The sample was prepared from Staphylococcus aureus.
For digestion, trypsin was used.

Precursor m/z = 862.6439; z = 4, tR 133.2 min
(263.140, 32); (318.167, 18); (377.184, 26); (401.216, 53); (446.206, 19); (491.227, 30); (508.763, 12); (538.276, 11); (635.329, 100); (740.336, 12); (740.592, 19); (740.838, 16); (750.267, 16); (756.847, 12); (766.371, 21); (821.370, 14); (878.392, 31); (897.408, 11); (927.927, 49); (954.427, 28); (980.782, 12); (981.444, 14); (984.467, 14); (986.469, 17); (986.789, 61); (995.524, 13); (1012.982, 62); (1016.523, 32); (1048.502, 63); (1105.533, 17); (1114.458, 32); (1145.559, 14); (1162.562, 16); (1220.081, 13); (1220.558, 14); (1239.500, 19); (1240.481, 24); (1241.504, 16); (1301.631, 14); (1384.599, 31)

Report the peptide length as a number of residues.
Residue count: 31.

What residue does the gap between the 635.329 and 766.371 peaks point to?
The distance between the peaks is 131.042, which fits the residue mass of methionine (M), 131.040.

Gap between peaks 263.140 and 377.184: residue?
The gap is 114.044, which matches asparagine (N), residue mass 114.043.

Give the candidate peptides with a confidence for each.
YVNNPNGSYDDIAGIVNEKGNVC(cam)GMMPHPER
Confidence: confident

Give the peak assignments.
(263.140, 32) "b(2)+"; (318.167, 18) "y(5)++"; (377.184, 26) "b(3)+"; (401.216, 53) "y(3)+"; (446.206, 19) "?"; (491.227, 30) "b(4)+"; (508.763, 12) "?"; (538.276, 11) "y(4)+"; (635.329, 100) "y(5)+"; (740.336, 12) "?"; (740.592, 19) "?"; (740.838, 16) "?"; (750.267, 16) "?"; (756.847, 12) "y(13)++"; (766.371, 21) "y(6)+"; (821.370, 14) "y(14)++"; (878.392, 31) "y(15)++"; (897.408, 11) "y(7)+"; (927.927, 49) "y(16)++"; (954.427, 28) "y(8)+"; (980.782, 12) "?"; (981.444, 14) "?"; (984.467, 14) "y(17)++"; (986.469, 17) "?"; (986.789, 61) "?"; (995.524, 13) "?"; (1012.982, 62) "y(18)++"; (1016.523, 32) "?"; (1048.502, 63) "y(19)++"; (1105.533, 17) "?"; (1114.458, 32) "y(9)+"; (1145.559, 14) "?"; (1162.562, 16) "y(21)++"; (1220.081, 13) "y(22)++"; (1220.558, 14) "?"; (1239.500, 19) "b(11)+"; (1240.481, 24) "?"; (1241.504, 16) "?"; (1301.631, 14) "?"; (1384.599, 31) "y(12)+"

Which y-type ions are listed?
y3, y4, y5, y6, y7, y8, y9, y12, y13, y14, y15, y16, y17, y18, y19, y21 and y22.